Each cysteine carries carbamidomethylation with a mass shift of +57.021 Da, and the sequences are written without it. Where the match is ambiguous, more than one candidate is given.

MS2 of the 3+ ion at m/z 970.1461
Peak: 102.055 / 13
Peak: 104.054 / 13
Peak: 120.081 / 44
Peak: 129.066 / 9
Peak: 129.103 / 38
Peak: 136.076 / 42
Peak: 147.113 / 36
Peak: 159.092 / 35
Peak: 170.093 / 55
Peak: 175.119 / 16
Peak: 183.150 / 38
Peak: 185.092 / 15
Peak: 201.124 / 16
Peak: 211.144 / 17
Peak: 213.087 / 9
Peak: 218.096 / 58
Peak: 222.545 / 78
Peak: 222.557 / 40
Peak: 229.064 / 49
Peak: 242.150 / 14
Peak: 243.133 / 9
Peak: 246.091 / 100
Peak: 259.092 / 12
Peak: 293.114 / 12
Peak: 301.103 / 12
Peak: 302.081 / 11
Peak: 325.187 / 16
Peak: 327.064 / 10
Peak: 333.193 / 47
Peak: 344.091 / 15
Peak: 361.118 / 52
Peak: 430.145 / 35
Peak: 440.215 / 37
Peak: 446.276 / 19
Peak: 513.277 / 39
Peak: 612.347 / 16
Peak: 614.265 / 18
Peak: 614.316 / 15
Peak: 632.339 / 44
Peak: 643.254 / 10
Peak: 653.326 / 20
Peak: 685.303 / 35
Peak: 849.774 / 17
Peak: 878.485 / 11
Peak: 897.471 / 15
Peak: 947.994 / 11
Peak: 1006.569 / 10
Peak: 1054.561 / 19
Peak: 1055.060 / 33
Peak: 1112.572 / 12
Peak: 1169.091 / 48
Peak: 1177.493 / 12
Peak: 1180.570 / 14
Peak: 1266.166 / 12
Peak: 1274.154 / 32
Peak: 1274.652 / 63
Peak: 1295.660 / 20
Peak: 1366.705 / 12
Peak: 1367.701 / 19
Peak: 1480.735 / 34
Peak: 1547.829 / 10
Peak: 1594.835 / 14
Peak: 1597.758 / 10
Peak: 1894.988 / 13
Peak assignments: 147.11 y1 +K, 333.19 y2 +W, 446.28 y3 +L, 632.34 y5 +AD, 878.49 y7 +FV, 1006.57 y8 +K, 1295.66 y11 +SSD, 1366.71 y12 +A, 1480.74 y13 +N, 897.47 y16++ +SLL, 1894.99 y17 +T, 947.99 y17++, 1054.56 y19++ +NV, 1169.09 y21++ +ND, 1274.15 y23++ +PL, 849.77 y23+++, 246.09 b2 +NM, 361.12 b3 +D, 685.30 b6 +PLN, 129.10 y1-H2O, 229.06 b2-NH3, 344.09 b3-NH3, 218.10 a2, 183.15 int PL-CO, 185.09 int DP-CO, 201.12 int VT, 211.14 int PL, 213.09 int DP, 325.19 int PLN, 440.22 int DPLN, 653.33 int PLNDNV, 104.05 immonium M, 120.08 immonium F, 159.09 immonium W, 1055.06 y19++ M+1, 1274.65 y23++ M+1, 1367.70 y12 M+1
Candidates:
1) NMDPLNDNVTSLLNASSDKFVADLWK selected as M+1 (strong, 90%)
Elemental formula: C127H199N33O43S
Monoisotopic mass: 2906.4120 Da
Explained intensity: 67%
Protein match: Myosin-11 (MYH11, P35749)
Location: 595-620
Protein's organism: Homo sapiens
Observed mass: 2907.416 Da (M+1 peak)
Order taken from the database: N1-M2, P4-L5, N8-V9, S11-L13, S16-D18, F20-V21, A22-D23

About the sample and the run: Taxon: Homo sapiens. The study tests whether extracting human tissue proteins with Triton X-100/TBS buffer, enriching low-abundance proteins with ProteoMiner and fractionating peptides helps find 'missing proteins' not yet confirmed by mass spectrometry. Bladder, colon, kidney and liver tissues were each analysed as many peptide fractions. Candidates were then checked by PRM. Recorded for this sample: material: kidney tissue; method: LC-MS/MS, Q Exactive HF. The peptides result from digestion with trypsin. How were the ions fragmented? By HCD.